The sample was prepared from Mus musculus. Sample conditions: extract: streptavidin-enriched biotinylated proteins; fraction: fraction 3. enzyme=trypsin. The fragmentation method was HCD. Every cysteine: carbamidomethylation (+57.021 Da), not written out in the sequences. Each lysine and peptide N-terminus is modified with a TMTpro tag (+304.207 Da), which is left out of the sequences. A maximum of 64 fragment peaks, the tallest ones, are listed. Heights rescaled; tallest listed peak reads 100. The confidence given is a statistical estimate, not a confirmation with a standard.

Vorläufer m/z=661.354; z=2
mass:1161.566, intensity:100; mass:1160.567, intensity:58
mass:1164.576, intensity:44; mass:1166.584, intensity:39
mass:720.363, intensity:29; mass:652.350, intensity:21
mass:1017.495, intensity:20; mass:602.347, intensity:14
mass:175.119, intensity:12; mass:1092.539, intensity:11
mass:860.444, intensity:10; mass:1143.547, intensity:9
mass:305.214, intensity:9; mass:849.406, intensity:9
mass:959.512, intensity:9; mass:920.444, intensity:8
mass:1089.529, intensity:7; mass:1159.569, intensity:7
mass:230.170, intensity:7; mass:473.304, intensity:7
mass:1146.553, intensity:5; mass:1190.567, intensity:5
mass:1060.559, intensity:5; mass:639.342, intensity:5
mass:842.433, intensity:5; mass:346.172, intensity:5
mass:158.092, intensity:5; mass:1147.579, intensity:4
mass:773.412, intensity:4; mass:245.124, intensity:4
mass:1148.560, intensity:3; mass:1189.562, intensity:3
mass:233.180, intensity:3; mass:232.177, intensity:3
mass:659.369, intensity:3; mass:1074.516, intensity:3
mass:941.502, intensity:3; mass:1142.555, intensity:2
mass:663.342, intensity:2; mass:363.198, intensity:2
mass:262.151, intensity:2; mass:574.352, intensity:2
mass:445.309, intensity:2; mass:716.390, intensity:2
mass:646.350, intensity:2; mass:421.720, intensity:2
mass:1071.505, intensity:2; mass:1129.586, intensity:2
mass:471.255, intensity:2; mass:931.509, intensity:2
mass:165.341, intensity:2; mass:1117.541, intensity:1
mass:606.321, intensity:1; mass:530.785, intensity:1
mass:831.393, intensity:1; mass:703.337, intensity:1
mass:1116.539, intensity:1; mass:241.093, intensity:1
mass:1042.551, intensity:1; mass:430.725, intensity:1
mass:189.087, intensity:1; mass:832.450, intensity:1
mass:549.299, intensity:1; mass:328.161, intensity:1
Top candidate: PAEGGGSVTSR [secure]
Modifications: only the fixed ones
Chemical formula: C48[13C]7H93N15[15N]2O20
Monoisotopic mass: 1320.6958 Da
Explained intensity: 33%
Backbone bonds with an ion: 10 of 10
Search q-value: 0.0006
From protein: Glutamate decarboxylase 2 (Gad2, P48320)
Protein's organism: Mus musculus
Peaks accounted for: y1-NH3 158.092 | y1 175.119 | y2-NH3 245.124 | y2 262.151 | whole tag 305.214 | y3-NH3 346.172 | y3 363.198 | a2 445.309 | b2 473.304 | y5 549.299 | a3 574.352 | b3 602.347 | y6 606.321 | precursor-H2O++ 652.350 | b4 659.369 | y7 663.342 | y8-NH3 703.337 | b5 716.390 | y8 720.363 | b6 773.412 | y9-H2O 831.393 | a7 832.450 | b7-H2O 842.433 | y9 849.406 | b7 860.444 | y10 920.444 | b8-H2O 941.502 | b8 959.512 | b9-H2O 1042.551 | b9 1060.559 | b10-H2O 1129.586